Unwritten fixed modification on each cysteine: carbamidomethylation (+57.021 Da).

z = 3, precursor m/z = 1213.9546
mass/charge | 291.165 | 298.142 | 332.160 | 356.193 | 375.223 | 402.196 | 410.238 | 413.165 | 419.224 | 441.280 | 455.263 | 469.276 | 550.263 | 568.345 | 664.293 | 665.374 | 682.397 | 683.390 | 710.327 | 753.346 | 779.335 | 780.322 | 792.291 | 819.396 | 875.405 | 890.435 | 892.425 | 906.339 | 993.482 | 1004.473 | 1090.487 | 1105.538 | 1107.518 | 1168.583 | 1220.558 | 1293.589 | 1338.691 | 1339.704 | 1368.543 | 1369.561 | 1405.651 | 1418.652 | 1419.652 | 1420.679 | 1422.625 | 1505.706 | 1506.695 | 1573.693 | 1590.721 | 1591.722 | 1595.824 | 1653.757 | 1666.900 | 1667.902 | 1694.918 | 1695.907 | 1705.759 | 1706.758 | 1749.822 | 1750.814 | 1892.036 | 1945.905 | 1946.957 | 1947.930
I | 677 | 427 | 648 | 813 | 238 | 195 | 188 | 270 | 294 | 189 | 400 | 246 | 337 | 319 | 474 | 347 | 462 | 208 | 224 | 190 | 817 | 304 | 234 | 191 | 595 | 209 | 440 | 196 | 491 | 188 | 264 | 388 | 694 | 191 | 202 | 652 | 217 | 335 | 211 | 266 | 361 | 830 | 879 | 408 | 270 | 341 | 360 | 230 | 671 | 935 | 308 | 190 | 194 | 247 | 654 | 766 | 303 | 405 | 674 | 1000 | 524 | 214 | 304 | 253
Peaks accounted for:
mz,ion
375.223,y3 +VEK
819.396,y7
890.435,y8 +A
1004.473,y9 +N
1105.538,y10 +T
1220.558,y11 +D
1418.652,y13 +PT
1505.706,y14 +S
753.346,y14²⁺
1749.822,y16 +PF
875.405,y16²⁺
1945.905,y18 +PV
1168.583,b11
1338.691,b13 +GI
1595.824,b16 +LSG
1694.918,b17 +V
1666.900,a17
332.160,int. PFS
1339.704,b13+i
1419.652,y13+i
1667.902,a17+i
1695.907,b17+i
1750.814,y16+i
Top candidate: TSQSQLTSVVHGILSGVPVPFSPTDTNACNGIVEK 0.90
Mods: only the fixed ones | Mass error: +4.7 ppm | Cleavages seen: 13 of 34 | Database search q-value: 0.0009 | Taxon: Dreissena polymorpha | Measured neutral mass: 3638.842 Da | Order not fixed by the main ion series: T1-H11, G12-I13, L14-G16, P18-V19, P20-F21, P23-T24, C29-I32, V33-K35
Apparently also in the isolation window: IGGQIVNPDVMM(ox)SDFSGGIDPAEWNTLDNMQSGK (3+, m/z 1213.89): y3 291.165, b4 356.193, y4 419.224, b5 469.276, y5 550.263, b6 568.345, y7 779.335, y11 1293.589, y12 1422.625, y14 1590.721

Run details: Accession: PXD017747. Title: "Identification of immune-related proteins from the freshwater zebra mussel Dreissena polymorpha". Sample source (organism): Dreissena polymorpha. Proteins were subjected to digestion with trypsin. Instrument used: Q Exactive HF.